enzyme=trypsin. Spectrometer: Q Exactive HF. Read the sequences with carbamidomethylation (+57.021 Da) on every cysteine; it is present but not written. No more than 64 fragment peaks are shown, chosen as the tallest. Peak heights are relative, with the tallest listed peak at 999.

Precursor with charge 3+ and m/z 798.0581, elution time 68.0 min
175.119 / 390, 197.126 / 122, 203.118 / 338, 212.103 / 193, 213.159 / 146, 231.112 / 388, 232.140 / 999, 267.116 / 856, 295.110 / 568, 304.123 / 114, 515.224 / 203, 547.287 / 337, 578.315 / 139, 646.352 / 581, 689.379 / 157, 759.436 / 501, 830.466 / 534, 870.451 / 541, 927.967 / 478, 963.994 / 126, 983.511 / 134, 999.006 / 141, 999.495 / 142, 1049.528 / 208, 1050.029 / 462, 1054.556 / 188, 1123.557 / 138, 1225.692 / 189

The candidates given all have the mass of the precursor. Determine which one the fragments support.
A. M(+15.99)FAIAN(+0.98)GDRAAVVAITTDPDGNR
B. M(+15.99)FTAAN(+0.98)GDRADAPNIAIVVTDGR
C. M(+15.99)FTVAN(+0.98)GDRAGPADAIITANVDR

M(+15.99)FTAAN(+0.98)GDRADAPNIAIVVTDGR, option B. Matching the b and y ions to the spectrum gives 4 for A, 12 for B and 4 for C.

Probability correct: 98%
Labelled peaks: 175.119: y1+, 212.103: PN internal, 213.159: IV internal, 231.112: b2-CH4SO+, 232.140: y2+, 267.116: a2+, 295.110: b2+, 547.287: y5+, 646.352: y6+, 759.436: y7+, 830.466: y8+, 870.451: y17++, 927.967: y18++, 999.006: y20++, 1049.528: y21++, 1050.029: y21++ M+1, 1225.692: y12+